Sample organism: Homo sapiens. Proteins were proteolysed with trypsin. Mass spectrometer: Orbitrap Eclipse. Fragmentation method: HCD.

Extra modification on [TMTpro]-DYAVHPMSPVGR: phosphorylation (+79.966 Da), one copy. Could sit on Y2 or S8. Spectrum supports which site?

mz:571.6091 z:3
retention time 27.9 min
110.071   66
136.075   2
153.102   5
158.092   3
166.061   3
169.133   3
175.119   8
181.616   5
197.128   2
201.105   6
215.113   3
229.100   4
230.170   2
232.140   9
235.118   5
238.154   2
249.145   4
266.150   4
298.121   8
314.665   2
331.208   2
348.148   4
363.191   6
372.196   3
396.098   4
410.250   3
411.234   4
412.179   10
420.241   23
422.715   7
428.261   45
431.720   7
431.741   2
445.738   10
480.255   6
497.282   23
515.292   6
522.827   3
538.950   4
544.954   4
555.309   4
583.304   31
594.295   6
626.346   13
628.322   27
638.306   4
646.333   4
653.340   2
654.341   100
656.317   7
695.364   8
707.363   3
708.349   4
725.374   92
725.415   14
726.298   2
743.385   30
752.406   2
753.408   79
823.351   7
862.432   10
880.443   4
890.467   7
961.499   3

It is S8, and not Y2, that fits b2 at 583.304, b3 at 654.341 and b4 at 753.408. The answer is S8, corresponding to [TMTpro]-DYAVHPMS[Phospho]PVGR.

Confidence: confident, 99%
Annotation: 654.34 (b3), 725.37 (y7-H3PO4), 753.41 (b4), 110.07 (imm H), 428.26 (y4), 583.30 (b2), 628.32 (y6-H3PO4), 497.28 (y5-H3PO4), 420.24 (b1), 725.42 (a4), 626.35 (a3), 862.43 (y8-H3PO4), 412.18 (y7++), 445.74 (b5++), 232.14 (y2), 175.12 (y1), 890.47 (b5), 823.35 (y7), 431.72 (y8-H3PO4++), 201.11 (int(PM-CO)), 363.19 (y7-H3PO4++), 594.30 (b8-H3PO4++), 235.12 (int(HP)), 555.31 (a2), 229.10 (int(PM)), 538.95 (parent-H3PO4+++), 411.23 (y4-NH3), 249.15 (y5-H3PO4++), 396.10 (int(PMS[Phospho])), 169.13 (int(PV-CO)), 410.25 (y4-H2O), 961.50 (y9-H3PO4), 158.09 (y1-NH3), 215.11 (y2-NH3), 136.08 (imm Y), 331.21 (y3), 726.30 (y6), 314.67 (y6-H3PO4++), 197.13 (int(PV))